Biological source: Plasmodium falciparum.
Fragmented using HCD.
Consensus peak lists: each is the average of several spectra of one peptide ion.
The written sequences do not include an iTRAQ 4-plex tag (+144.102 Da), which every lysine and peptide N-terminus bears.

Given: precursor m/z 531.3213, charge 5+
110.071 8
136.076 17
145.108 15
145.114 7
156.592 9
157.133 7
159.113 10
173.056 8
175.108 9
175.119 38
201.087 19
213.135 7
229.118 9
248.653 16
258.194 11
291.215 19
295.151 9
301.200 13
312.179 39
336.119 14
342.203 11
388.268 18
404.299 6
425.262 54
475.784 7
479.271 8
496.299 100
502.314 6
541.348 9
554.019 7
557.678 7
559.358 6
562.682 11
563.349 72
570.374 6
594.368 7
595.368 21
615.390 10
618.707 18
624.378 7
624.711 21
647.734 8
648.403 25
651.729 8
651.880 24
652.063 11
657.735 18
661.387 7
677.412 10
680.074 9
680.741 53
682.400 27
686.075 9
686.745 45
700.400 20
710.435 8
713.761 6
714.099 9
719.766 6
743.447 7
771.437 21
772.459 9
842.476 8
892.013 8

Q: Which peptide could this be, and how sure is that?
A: ILSTLNKEDLKPSVSVALHR (0.99)

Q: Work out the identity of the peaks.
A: 175.119 is y1, 312.179 is y2, 156.592 is y2^2+, 425.262 is y3, 213.135 is y3^2+, 496.299 is y4, 248.653 is y4^2+, 595.368 is y5, 682.400 is y6, 258.194 is b1, 559.358 is b4, 594.368 is b8^2+, 651.880 is b9^2+, 563.349 is b11^3+, 624.711 is b13^3+, 657.735 is b14^3+, 686.745 is b15^3+, 719.766 is b16^3+, 743.447 is b17^3+, 295.151 is y2-17, 479.271 is y4-17, 541.348 is b4-18, 229.118 is internal-DL, 570.374 is internal-LKPS, 110.071 is H immonium, 145.108 is tag ion

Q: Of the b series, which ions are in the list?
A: b1, b4, b8, b9, b11, b13, b14, b15, b16 and b17.